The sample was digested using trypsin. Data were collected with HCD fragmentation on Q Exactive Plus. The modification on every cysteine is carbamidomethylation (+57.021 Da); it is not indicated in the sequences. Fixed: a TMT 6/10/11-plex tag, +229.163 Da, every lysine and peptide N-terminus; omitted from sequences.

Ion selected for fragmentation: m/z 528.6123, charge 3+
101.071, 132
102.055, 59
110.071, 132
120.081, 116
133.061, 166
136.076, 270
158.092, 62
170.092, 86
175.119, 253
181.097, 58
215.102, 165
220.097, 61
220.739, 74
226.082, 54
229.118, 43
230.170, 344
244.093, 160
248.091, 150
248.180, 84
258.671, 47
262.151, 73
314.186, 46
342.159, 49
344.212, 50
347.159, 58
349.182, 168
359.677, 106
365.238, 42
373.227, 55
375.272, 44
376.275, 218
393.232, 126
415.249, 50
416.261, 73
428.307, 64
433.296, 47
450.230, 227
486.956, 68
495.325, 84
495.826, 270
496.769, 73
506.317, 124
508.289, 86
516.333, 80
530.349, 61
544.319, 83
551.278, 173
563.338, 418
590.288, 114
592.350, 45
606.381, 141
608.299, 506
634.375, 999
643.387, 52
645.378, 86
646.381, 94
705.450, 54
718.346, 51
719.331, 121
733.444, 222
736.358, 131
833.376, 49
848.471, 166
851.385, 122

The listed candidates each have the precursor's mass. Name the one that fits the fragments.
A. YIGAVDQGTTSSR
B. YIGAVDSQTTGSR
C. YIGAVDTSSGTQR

A, sequence YIGAVDQGTTSSR.

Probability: 99%
Peak labels: Imm-Q = 101.071; Imm-Y = 136.076; y1-NH3+ = 158.092; y1+ = 175.119; internal VD = 215.102; cleaved tag = 230.170; internal DQ = 244.093; y2+ = 262.151; y3+ = 349.182; y7-H2O++ = 359.677; a1+ = 365.238; b1+ = 393.232; y4+ = 450.230; b2+ = 506.317; y5+ = 551.278; b3+ = 563.338; y6-H2O+ = 590.288; a4+ = 606.381; y6+ = 608.299; b4+ = 634.375; a5+ = 705.450; y7-H2O+ = 718.346; y7-NH3+ = 719.331; b5+ = 733.444; y7+ = 736.358; y8-H2O+ = 833.376; b6+ = 848.471; y8+ = 851.385